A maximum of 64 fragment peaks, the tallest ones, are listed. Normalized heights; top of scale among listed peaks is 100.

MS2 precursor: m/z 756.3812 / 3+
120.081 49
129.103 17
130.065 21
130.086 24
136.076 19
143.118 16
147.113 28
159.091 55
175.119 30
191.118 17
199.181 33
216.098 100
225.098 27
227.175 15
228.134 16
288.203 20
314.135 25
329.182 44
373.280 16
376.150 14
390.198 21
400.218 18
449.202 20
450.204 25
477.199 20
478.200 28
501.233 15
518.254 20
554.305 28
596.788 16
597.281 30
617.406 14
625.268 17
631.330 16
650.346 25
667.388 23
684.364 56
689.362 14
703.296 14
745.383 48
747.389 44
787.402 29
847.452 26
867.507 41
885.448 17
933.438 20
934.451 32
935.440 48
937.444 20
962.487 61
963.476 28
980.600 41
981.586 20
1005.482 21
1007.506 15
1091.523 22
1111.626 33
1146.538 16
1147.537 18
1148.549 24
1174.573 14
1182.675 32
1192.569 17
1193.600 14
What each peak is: -
Candidate peptides: not identified
Measured neutral mass: 2266.122 Da

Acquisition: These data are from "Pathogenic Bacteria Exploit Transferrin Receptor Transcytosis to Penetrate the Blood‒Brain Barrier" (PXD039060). Sample organism: Homo sapiens. Proteins were subjected to digestion with trypsin. MS2 spectra: HCD, acquired on Q Exactive HF.